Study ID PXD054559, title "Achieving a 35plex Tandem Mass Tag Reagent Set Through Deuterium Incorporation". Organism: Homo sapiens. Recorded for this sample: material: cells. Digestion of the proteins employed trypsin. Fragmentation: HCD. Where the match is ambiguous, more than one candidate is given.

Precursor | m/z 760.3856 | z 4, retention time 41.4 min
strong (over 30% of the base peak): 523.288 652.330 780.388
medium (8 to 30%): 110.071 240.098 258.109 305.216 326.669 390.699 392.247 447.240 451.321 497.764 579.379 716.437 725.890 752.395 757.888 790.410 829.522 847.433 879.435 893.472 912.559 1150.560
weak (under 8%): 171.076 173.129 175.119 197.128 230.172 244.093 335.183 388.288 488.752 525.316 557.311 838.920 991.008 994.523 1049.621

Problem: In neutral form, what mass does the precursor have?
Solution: 3037.513 Da, found by subtracting 1.00728 from the m/z and multiplying the difference by 4.

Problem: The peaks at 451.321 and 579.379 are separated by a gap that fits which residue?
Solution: Measured gap 128.058 versus residue mass 128.059: a match to glutamine (Q).

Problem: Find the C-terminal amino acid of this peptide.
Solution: The residue is lysine (K).

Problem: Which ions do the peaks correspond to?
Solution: 451.321 [y1]; 579.379 [y2]; 716.437 [y3]; 829.522 [y4]; 557.311 [y6^2]; 757.888 [y10^2]; 879.435 [y12^2]; 392.247 [b1]; 523.288 [b2]; 652.330 [b3]; 780.388 [b4]; 893.472 [b5]; 994.523 [b6]; 912.559 [y5-CH4SO]; 1049.621 [y6-CH4SO]; 525.316 [y6-CH4SO^2]; 725.890 [y10-CH4SO^2]; 847.433 [y12-CH4SO^2]; 752.395 [a4]; 240.098 [int EQ-H2O]; 244.093 [int NE]; 258.109 [int EQ]; 110.071 [Imm-H]; 305.216 [intact tag]

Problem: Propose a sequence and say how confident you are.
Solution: (tmtpro)-SMEQLTSSLNEGENTHM(ox)IHQK(tmtpro)
Estimated probability: 0.99
Other candidates: none in contention